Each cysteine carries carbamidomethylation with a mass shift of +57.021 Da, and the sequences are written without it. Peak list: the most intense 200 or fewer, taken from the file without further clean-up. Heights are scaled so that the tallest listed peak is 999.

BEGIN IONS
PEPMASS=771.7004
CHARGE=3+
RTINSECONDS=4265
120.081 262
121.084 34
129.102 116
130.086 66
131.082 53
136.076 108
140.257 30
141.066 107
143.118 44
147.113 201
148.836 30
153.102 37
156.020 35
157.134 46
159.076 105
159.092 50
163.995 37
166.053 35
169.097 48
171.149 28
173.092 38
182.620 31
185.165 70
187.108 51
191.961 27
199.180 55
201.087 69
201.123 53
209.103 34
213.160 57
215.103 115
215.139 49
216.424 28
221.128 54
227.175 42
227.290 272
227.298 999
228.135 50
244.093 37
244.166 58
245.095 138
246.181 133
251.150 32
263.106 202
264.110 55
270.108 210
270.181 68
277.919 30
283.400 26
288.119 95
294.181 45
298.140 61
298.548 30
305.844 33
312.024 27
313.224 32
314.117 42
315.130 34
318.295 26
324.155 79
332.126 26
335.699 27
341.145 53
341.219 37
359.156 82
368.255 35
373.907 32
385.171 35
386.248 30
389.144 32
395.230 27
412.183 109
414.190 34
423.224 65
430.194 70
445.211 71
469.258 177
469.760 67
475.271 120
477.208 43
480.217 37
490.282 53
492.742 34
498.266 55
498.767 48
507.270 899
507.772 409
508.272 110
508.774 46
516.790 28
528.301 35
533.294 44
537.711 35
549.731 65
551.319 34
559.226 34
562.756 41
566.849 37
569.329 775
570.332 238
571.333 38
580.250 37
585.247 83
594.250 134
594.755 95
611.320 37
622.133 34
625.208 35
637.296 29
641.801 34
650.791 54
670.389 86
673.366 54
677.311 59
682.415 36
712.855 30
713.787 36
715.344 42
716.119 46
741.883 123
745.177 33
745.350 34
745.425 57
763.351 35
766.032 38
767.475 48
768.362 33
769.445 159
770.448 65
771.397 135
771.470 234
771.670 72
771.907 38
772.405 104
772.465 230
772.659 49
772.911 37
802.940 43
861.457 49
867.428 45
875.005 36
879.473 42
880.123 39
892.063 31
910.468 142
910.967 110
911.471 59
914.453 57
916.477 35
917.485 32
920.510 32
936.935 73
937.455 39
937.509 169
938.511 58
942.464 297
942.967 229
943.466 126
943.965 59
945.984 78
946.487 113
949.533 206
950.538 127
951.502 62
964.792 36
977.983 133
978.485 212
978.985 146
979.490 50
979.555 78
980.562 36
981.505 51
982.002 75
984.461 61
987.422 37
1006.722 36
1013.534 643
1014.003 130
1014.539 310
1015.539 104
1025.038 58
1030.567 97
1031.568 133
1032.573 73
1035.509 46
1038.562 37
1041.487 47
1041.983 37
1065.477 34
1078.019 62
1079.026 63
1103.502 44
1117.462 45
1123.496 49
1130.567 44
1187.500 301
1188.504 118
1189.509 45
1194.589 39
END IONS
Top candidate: GTEAAGAMFLEAIPM[Oxidation]SIPPEVK with a potassium ion in place of a proton (+37.956 Da) (unlocalised)
Confidence: 0.35
Other possibilities: other (0.65)
Observed mass: 2312.079 Da
Ion assignments: 507.270 is y9++; 569.329 is y5+; 1013.534 is y9+; 507.772 is y9++ M+1; 1014.539 is y9+ M+1; 942.464 is y17++; 120.081 is F immonium; 570.332 is y5+ M+1; 942.967 is y17++ M+1; 978.485 is y18++ M+1; 270.108 is b3-H2O+; 949.533 is y9-CH4SO+; 147.113 is y1+; 769.445 is y7+; 978.985 is y18++ M+2; 245.095 is int(PM[Oxidation]); 246.181 is y2+; 977.983 is y18++; 950.538 is y9-CH4SO+ M+1; 943.466 is y17++ M+2; 475.271 is y9-CH4SO++; 129.102 is y1-H2O+; 508.272 is y9++ M+2; 412.183 is b5-H2O+; 141.066 is b2-H2O+; 159.076 is b2+; 1015.539 is y9+ M+2; 288.119 is b3+; 359.156 is b4+; 324.155 is int(PPE); 445.211 is int(IPM[Oxidation]S); 430.194 is b5+; 201.087 is int(EA); 130.086 is y1-NH3+; 423.224 is int(PPEV); 770.448 is y7+ M+1; 1078.019 is y20++; 943.965 is y17++ M+3; 498.266 is y9-H2O++; 341.145 is b4-H2O+; 131.082 is a2+; 201.123 is int(SI); 979.490 is y18++ M+3; 498.767 is y9-H2O++ M+1; 508.774 is y9++ M+3; 314.117 is int(PM[Oxidation]S-H2O); 173.092 is int(EA-CO); 571.333 is y5+ M+2; 766.032 is precursor-NH3+++; 682.415 is y6+; 916.477 is y8+; 551.319 is y5-H2O+; 121.084 is F immonium M+1; 917.485 is y8+ M+1; 395.230 is int(SIPP); 332.126 is int(PM[Oxidation]S)

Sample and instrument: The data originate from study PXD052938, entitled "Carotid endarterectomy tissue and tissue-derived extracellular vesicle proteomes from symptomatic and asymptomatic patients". Sample organism: Homo sapiens. The protease used was trypsin. Spectra were acquired by HCD fragmentation; the instrument was Orbitrap Exploris 480.